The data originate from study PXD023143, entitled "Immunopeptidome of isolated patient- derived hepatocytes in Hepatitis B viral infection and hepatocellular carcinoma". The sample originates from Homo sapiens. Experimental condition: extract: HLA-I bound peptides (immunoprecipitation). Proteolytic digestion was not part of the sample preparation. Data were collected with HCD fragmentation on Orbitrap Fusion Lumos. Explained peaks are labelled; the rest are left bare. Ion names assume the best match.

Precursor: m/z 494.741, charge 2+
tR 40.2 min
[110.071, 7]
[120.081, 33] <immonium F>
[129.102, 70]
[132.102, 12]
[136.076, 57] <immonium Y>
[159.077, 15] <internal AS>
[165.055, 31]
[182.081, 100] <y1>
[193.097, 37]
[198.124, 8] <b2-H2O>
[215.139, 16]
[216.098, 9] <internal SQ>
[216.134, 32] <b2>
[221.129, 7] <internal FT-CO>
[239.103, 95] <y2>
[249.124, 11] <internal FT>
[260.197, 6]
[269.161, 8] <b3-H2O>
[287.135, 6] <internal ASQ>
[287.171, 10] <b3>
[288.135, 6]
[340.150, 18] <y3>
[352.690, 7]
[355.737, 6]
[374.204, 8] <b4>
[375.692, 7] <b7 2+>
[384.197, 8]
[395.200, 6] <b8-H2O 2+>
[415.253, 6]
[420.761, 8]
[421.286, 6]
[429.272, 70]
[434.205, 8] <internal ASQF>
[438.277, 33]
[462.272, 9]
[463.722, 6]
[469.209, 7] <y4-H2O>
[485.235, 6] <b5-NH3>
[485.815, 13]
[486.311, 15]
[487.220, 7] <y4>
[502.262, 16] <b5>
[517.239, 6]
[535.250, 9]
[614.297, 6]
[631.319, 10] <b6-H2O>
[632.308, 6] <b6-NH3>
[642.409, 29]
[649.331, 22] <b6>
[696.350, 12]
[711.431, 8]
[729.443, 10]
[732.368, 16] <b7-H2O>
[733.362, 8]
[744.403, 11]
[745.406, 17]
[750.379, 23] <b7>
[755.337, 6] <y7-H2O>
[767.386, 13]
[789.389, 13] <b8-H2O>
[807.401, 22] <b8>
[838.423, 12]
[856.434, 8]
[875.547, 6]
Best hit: SKASQFTGY
Assignment confidence: 0.99
Other contenders: none found
Modifications: none; Calculated monoisotopic mass: 987.4662 Da; Matched intensity: 53%; Cleavages seen: 7 of 8; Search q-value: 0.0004; From protein: Ubiquitin carboxyl-terminal hydrolase 19 (USP19, O94966); Species: Homo sapiens